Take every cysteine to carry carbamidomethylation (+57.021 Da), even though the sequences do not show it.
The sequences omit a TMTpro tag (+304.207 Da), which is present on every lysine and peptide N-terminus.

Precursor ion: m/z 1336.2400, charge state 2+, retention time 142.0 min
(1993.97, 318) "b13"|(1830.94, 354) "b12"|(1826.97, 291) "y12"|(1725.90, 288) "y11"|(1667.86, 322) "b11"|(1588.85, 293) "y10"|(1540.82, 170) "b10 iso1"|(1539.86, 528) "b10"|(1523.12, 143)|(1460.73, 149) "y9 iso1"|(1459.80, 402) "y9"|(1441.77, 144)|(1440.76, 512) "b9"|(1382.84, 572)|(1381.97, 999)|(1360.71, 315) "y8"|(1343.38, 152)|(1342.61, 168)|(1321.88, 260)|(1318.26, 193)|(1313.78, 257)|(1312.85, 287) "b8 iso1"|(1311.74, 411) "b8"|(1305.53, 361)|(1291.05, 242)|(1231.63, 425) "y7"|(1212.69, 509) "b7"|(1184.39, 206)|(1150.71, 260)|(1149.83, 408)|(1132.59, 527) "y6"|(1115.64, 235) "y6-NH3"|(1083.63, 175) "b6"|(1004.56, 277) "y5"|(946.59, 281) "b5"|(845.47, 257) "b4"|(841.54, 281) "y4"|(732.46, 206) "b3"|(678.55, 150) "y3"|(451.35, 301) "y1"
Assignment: WLQLTHEVEVQYYNIK
Conf.: secure, 99%
Other possibilities: n/a
Explained intensity: 65%
Bond coverage: 12 of 15
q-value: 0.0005
Observed mass: 2670.465 Da

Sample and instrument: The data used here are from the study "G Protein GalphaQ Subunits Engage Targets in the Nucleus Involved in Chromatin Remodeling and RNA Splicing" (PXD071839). The sample material stems from Homo sapiens. The sample: strain: HEK293A; material: cells; extract: streptavidin pulldown of biotinylated proteins; multiplexed conditions: Galphaq(Q209L)-TurboID, Galphaq(wild type)-TurboID, TurboID-CaaX control. For digestion, trypsin was used. Instrument: Orbitrap Fusion, CID. MS2 resolution: low (0.5 m/z tolerance).